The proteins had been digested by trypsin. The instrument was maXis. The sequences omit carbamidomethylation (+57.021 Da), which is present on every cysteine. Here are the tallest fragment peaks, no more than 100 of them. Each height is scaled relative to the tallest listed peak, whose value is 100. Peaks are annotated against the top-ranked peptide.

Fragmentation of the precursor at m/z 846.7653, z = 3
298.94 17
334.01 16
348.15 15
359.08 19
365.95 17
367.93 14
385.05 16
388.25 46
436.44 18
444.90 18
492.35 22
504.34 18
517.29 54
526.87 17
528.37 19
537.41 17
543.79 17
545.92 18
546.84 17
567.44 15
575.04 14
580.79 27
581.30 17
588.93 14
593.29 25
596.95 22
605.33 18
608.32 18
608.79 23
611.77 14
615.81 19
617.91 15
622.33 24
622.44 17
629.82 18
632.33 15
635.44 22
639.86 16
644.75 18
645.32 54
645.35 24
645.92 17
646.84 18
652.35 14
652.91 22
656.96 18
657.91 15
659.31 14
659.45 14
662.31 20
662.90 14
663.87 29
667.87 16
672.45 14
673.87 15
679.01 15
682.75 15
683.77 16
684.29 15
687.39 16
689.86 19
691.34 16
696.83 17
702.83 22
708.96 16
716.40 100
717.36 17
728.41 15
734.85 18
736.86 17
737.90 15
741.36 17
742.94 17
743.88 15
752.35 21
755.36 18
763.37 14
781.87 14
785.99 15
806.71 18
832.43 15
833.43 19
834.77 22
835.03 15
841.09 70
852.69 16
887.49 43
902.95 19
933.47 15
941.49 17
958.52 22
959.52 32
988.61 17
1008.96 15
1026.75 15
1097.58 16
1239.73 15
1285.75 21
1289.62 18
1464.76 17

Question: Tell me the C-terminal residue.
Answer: K = lysine.

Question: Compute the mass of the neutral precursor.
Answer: That works out to 2537.274 Da: (m/z − 1.00728) × 3.

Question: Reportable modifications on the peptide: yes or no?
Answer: Yes. Modification(s): carbamylation on K17.

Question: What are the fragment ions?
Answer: {"388.25": "y3", "517.29": "y4", "645.35": "y5", "716.40": "y6", "887.49": "y7", "958.52": "y8", "543.79": "y9++", "689.86": "y11++", "348.15": "b3", "580.79": "b12++", "1289.62": "b13", "645.32": "b13++", "941.49": "y8-NH3", "781.87": "b15-H2O++", "902.95": "b17-H2O++", "841.09": "prec-NH3+++"}

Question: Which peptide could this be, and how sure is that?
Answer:
1) FEALKEGGGSLAEYQAK(+43.01)AQEQLK - 90%